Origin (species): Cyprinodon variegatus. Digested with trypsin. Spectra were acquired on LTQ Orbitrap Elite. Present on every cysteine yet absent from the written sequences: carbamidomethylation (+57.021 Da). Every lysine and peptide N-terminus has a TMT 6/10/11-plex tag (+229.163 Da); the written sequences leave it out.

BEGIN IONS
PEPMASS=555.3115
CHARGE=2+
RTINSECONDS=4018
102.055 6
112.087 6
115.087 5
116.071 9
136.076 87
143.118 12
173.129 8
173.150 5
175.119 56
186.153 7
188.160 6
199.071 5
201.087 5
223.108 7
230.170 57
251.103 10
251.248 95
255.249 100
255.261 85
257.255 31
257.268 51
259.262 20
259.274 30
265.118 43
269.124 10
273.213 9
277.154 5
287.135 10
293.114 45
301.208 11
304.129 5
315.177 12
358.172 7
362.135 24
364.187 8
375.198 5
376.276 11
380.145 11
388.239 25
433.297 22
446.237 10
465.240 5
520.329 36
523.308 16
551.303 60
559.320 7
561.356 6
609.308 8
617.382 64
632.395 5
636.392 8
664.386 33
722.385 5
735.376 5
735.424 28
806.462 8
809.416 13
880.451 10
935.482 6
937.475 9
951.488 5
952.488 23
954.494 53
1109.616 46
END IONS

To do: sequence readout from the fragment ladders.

Neutral precursor mass: 1108.608 Da, from m/z 555.3115 at charge 2+.

y series, read from the C-terminus, beginning at water plus a proton (19.018):
y1 175.119: +156.101 = R
y3 375.198: +200.079 = maybe A + E; order not shown
y4 446.237: +71.039 = A
y5 559.320: +113.083 = L/I
y6 722.385: +163.065 = Y
y7 809.416: +87.031 = S
Remainder from the last y ion to MH+: 300.20 = A with the terminal +229.16

b series, N-terminal end first, starting from the mass of a proton (1.007):
b1 301.208: +300.201 = A with the terminal +229.16
b2 388.239: +87.031 = S
b3 551.303: +163.064 = Y
b4 664.386: +113.083 = L/I
b5 735.424: +71.038 = A
b6 806.462: +71.038 = A
Taking water and the last b ion from MH+ leaves 285.14 = maybe E + R, or V + W; order not shown

Between the cleavages of b 806.462 and y 175.119, by the precursor mass: 129.04 = E

We match the spectrum to ASYIAAER, calculated mass 1108.608 Da. The steps do not tell L from I, so the letters chosen there are not shown by the ladders.

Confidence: 99%
Peaks accounted for:
175.119  y1
375.198  y3
446.237  y4
559.320  y5
722.385  y6
809.416  y7
301.208  b1
388.239  b2
551.303  b3
664.386  b4
735.424  b5
806.462  b6
287.135  y2-NH3
358.172  y3-NH3
273.213  a1
523.308  a3
636.392  a4
1109.616  p
364.187  internal-SYI
102.055  imm(E)
112.087  imm(R-NH3)
136.076  imm(Y)
230.170  cleaved tag